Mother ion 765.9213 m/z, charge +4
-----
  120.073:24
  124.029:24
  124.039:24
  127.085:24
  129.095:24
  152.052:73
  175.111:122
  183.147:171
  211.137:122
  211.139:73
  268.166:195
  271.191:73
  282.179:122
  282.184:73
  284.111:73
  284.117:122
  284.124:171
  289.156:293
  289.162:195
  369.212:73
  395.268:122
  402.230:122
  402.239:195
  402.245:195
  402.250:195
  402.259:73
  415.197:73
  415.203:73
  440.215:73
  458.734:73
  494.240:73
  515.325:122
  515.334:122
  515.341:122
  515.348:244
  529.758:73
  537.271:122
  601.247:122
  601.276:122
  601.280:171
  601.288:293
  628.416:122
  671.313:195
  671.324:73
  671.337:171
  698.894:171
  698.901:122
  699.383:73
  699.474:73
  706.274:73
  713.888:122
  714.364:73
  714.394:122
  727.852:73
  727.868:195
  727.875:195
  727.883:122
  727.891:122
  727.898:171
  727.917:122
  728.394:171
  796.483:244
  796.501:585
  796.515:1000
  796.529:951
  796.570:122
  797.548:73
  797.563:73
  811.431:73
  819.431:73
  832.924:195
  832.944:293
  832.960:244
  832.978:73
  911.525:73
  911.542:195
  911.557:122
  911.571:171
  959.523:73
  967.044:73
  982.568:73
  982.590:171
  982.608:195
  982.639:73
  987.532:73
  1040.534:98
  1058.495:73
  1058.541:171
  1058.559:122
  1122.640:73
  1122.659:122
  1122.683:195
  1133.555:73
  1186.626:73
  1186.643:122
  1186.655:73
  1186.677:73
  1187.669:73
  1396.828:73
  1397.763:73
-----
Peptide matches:
1. RRS[Phospho]PEPLAAPEGLPLPLGM[Oxidation]ADPALLLGGR, 90%
Modifications: phosphorylation on S3 and oxidation on M19
Elemental formula: C132H223N38O41PS
Error: +18.6 ppm
Taxon: Chlamydomonas reinhardtii
Measured neutral mass: 3059.656 Da
Order not fixed by the main ion series: R1-A8, P10-G12, P14-L15, P16-L17, G18-M19, P22-A23, G27-R29
What each peak is:
289.162 → y3+
402.245 → y4+
515.334 → y5+
628.416 → y6+
796.501 → y8+
911.525 → y9+
982.568 → y10+
1186.626 → y12+
698.894 → y14++
494.240 → b8++
1058.495 → b9+
529.758 → b9++
671.324 → b12++
727.868 → b13++
832.924 → b15++

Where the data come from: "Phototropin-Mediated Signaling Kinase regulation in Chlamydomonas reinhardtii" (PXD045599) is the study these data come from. The specimen is from Chlamydomonas reinhardtii. Enzymatic digestion was performed using trypsin. The measurements were made on TripleTOF 5600.